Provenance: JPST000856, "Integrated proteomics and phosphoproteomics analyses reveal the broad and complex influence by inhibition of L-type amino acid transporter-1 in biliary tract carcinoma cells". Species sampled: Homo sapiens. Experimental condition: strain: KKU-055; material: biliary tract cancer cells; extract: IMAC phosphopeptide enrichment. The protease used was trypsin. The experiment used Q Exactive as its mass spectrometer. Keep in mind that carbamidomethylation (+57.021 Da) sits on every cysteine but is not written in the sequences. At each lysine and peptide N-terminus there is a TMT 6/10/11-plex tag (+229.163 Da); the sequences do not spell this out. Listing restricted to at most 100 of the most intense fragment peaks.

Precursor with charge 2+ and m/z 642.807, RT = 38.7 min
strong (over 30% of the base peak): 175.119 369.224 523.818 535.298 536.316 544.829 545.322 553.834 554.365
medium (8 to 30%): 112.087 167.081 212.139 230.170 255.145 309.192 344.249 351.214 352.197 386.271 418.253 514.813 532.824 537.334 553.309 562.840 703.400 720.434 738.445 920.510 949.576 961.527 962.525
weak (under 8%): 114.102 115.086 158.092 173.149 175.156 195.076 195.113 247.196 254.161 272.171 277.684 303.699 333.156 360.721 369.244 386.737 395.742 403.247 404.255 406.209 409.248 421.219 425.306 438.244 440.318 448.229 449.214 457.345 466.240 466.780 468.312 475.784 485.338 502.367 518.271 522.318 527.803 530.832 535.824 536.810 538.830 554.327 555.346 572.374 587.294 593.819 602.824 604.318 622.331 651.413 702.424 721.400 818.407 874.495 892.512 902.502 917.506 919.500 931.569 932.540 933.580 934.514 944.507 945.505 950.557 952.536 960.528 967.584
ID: RVS(ph)PS(ph)PPR, 99%
Mods: phosphorylation on S3 and phosphorylation on S5; Molecular formula: C46[13C]4H88N15[15N]O19P2; Theoretical neutral mass: 1283.5991 Da; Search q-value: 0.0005; From protein: Zinc finger protein 318 (ZNF318, Q5VUA4)
Annotated peaks: {"112.09": "imm R-NH3", "158.09": "y1-NH3", "175.12": "y1", "230.17": "tag ion", "254.16": "y2-H2O", "255.15": "y2-NH3", "272.17": "y2", "351.21": "y3-H2O", "352.20": "y3-NH3", "369.22": "y3", "386.27": "b1", "438.24": "y4-H3PO4", "457.35": "a2", "468.31": "b2-NH3", "485.34": "b2", "535.30": "y5-H3PO4", "554.37": "b3-H3PO4", "593.82": "precursor-H3PO4++", "651.41": "b4-H3PO4", "818.41": "b5-H3PO4"}